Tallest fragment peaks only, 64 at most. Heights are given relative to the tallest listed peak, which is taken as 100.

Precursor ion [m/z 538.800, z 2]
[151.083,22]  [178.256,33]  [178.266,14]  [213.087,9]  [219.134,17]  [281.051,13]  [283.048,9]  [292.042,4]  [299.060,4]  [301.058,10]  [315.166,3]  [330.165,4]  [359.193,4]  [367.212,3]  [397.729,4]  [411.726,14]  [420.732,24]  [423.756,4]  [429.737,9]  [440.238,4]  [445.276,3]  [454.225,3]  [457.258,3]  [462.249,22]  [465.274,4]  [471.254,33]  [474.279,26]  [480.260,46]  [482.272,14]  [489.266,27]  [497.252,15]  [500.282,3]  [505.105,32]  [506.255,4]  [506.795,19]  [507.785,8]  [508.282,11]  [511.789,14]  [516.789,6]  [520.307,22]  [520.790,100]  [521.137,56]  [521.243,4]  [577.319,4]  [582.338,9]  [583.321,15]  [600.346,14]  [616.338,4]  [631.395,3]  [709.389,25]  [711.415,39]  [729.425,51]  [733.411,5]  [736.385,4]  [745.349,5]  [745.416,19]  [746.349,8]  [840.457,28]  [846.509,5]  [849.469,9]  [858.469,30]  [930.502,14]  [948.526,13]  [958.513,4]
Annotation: 213.087 -> b2-H2O | 219.134 -> y2 | 330.165 -> y3-H2O | 359.193 -> internal TKE | 367.212 -> y6++ | 420.732 -> b7-H2O++ | 423.756 -> y7++ | 429.737 -> b7++ | 465.274 -> y8-H2O++ | 471.254 -> b8-H2O++ | 474.279 -> y8++ | 480.260 -> b8++ | 482.272 -> b4-H2O | 500.282 -> b4 | 577.319 -> y5 | 583.321 -> b5-H2O | 711.415 -> b6-H2O | 729.425 -> b6 | 840.457 -> b7-H2O | 846.509 -> y7 | 858.469 -> b7
Match: ETIRTKETV (prob. 0.99)
Formula: C45H81N13O17 | Share of listed intensity explained: 38% | Backbone bonds with an ion: 7 of 8 | Protein match: CAP-Gly domain-containing linker protein 2 (CLIP2, Q9UDT6) | Residues: 817-825 | Protein's organism: Homo sapiens

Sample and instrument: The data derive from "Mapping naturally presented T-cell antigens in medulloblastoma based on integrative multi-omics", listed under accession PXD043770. Sample organism: Homo sapiens. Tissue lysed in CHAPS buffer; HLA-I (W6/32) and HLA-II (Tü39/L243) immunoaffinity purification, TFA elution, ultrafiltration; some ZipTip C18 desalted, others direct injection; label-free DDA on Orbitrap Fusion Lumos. Recorded for this sample: material: brain tumor tissue; clinical group: medulloblastoma; extract: HLA class I immunoprecipitation (W6/32). No protease step here; the peptides were measured undigested. Spectra were acquired by CID fragmentation; the instrument was Orbitrap Fusion Lumos.